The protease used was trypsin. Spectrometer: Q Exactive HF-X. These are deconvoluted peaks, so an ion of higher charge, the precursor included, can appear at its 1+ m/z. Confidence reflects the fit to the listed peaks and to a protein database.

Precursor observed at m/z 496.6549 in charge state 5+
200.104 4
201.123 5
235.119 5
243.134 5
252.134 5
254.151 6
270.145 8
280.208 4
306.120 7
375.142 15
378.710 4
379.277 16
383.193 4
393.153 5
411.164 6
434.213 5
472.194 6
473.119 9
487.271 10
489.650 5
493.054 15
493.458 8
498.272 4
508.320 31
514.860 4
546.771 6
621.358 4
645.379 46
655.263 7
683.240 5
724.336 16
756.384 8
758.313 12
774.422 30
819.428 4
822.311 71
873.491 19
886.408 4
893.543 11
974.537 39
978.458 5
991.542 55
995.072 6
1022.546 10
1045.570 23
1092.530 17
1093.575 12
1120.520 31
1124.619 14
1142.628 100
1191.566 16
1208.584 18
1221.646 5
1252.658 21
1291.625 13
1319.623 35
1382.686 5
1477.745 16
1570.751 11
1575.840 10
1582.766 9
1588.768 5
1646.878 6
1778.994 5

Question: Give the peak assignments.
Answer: y2 = 280.208, y3 = 379.277, y4 = 508.320, y5 = 645.379, y6 = 774.422, y7 = 873.491, y8 = 974.537, y9 = 1045.570, y10 = 1142.628, y14 = 1575.840, y15 = 1646.878, y16 = 1778.994, y18++ = 995.072, y6-H2O++ = 378.710, y10-H2O = 1124.619, b3-H2O = 306.120, b4-H3PO4 = 393.153, b4-H2O = 473.119, b8-H2O = 886.408, b10-H2O = 1120.520, b11-H2O = 1191.566, b12-H2O = 1319.623, b15-H2O = 1588.768, precursor-H2O^5 = 493.054, internal-AQ = 200.104, internal-TV = 201.123, internal-PH = 235.119, internal-PAT-H2O = 252.134, internal-PAT = 270.145, internal-PHAQ = 434.213

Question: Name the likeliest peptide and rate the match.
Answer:
  EGHS(+79.97)PLK(+4.03)APHAQPATVEHEVVR(+6.02): 99%

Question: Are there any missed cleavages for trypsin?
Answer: No missed cleavages.